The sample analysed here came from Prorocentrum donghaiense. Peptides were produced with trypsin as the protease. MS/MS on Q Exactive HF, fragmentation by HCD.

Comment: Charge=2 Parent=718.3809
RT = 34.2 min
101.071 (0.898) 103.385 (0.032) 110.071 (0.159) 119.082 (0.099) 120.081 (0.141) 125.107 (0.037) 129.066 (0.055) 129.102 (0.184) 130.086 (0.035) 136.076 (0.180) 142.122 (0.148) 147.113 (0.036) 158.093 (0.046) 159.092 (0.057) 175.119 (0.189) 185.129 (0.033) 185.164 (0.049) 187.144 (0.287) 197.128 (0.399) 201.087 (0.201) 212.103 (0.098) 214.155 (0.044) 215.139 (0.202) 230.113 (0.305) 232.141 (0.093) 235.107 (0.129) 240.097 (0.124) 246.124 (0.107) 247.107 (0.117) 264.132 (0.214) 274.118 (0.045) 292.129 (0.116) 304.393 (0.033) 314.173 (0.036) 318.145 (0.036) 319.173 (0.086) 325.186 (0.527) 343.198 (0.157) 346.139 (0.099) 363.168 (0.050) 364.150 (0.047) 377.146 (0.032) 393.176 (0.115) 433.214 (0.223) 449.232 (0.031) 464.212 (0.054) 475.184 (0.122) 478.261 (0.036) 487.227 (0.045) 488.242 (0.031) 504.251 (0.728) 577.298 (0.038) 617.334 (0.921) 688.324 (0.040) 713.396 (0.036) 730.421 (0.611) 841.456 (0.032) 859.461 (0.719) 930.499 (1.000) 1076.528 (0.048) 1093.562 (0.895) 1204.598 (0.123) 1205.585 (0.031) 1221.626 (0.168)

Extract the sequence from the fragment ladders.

The precursor is at m/z 718.3809, its charge is 2+, and its neutral mass is 1434.747 Da.

y-ion ladder, read starting at the C-terminus, from H2O plus a proton (19.018):
y1 175.119: +156.101 = R
y2 232.141: +57.022 = G
y3 319.173: +87.032 = S
y4 433.214: +114.041 = N
y5 504.251: +71.037 = A
y6 617.334: +113.083 = L/I
y7 730.421: +113.087 = L/I
y8 859.461: +129.040 = E
y9 930.499: +71.038 = A
y10 1093.562: +163.063 = Y
y11 1221.626: +128.064 = Q
From the final y ion to the full peptide (MH+): 214.13 = a gap consistent with L/I + T

b series, reading in from the N-terminus, initial value a proton (1.007):
b2 215.139: +214.132 = a gap consistent with L/I + T
b3 343.198: +128.059 = Q
b5 577.298: +234.100 = a gap consistent with A + Y, or F + S, or H + P

These steps get as far as [214.132]QYAELLANSGR, leaving the gaps open. Any L could be I.

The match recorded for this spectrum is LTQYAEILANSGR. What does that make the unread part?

- LT: calculated 214.132, observed 214.132
Total: 1434.747 Da calculated, 1434.747 Da from the precursor.

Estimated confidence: 0.99
Fragment assignments: 175.119 y1, 232.141 y2, 319.173 y3, 433.214 y4, 504.251 y5, 617.334 y6, 730.421 y7, 859.461 y8, 930.499 y9, 1093.562 y10, 1221.626 y11, 215.139 b2, 343.198 b3, 577.298 b5, 158.093 y1-17, 487.227 y5-17, 713.396 y7-17, 841.456 y8-18, 1076.528 y10-17, 197.128 b2-18, 325.186 b3-18, 688.324 b6-18, 187.144 a2, 185.129 internal LA, 201.087 internal AE, 212.103 internal TQ-18, 230.113 internal TQ, 235.107 internal YA, 264.132 internal QY-28, 292.129 internal QY, 314.173 internal AEI, 346.139 internal YAE-18, 363.168 internal QYA, 364.150 internal YAE, 393.176 internal TQY, 464.212 internal TQYA, 101.071 imm(Q), 136.076 imm(Y)